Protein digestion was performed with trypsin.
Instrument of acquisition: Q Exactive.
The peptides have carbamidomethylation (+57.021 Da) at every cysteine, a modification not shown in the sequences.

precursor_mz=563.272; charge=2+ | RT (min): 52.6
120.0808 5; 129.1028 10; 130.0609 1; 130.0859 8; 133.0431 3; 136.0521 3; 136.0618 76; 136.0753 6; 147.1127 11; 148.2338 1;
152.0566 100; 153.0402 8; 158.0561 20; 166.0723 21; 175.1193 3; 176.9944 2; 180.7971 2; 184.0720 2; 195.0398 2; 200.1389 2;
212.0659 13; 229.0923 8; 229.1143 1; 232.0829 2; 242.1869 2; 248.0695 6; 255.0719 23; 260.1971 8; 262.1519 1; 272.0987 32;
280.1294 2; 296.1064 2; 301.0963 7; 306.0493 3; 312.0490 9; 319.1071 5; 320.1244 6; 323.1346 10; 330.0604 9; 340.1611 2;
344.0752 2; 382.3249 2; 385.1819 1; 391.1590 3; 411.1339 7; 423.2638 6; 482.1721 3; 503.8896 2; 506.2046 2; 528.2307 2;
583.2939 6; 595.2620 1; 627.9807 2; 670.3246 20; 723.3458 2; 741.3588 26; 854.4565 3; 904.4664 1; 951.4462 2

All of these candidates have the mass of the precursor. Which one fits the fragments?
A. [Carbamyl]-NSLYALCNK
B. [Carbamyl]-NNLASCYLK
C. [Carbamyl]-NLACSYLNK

Candidate B: [Carbamyl]-NNLASCYLK. Matching b and y ions: 2 for A, 10 for B and 2 for C.

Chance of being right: 0.90
Matched peaks: y1-H2O (129.10), a1 (130.06), y1-NH3 (130.09), immonium C(cam) (133.04), immonium Y (136.08), y1 (147.11), b1 (158.06), y2-H2O (242.19), b2-NH3 (255.07), y2 (260.20), b2 (272.10), internal-ASC-H2O (301.10), internal-ASC (319.11), b3 (385.18), internal-SCY (411.13), y3 (423.26), internal-ASCY (482.17), y4 (583.29), y5 (670.32), y6-H2O (723.35), y6 (741.36), y7 (854.46)